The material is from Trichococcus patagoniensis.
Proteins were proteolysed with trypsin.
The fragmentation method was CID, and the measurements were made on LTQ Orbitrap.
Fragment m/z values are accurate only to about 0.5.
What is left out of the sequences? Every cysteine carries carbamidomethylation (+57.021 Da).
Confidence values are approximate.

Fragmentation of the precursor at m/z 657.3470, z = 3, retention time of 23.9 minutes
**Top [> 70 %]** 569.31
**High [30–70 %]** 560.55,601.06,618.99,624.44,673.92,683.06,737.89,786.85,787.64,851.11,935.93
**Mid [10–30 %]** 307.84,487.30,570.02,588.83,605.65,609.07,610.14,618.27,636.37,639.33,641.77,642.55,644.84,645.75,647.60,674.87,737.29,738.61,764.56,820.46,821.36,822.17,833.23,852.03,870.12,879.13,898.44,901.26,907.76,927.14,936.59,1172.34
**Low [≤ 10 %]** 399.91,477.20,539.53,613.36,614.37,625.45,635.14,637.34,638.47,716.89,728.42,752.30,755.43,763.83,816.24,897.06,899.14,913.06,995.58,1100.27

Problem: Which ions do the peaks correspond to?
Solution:
m/z 399.91: y6(2+)
m/z 569.31: y9(2+)
m/z 605.65: y15(3+)
m/z 618.99: y10(2+)
m/z 624.44: y16(3+)
m/z 636.37: b12(2+)
m/z 683.06: y11(2+)
m/z 764.56: y12(2+)
m/z 820.46: b15(2+)
m/z 833.23: b8
m/z 879.13: y14(2+)
m/z 898.44: b16(2+) or y15-H2O(2+)
m/z 907.76: y15(2+)
m/z 935.93: y16(2+)

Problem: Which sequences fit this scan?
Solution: VGGS(+27.99)NYQVPIEVRPDRR (fairly confident)

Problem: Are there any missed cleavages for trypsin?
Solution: Uncut after R16; total 1.

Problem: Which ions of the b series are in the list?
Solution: b8, b12 and b15.

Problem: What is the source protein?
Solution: Small ribosomal subunit protein uS7 (rpsG, A0A2T5IPA7), residues 80 to 96.

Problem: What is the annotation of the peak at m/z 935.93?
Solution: Ion: y16(2+). m/z: 935.93. Corresponds to the last 16 residues (GGSNYQVPIEVRPDRR), charge 2+.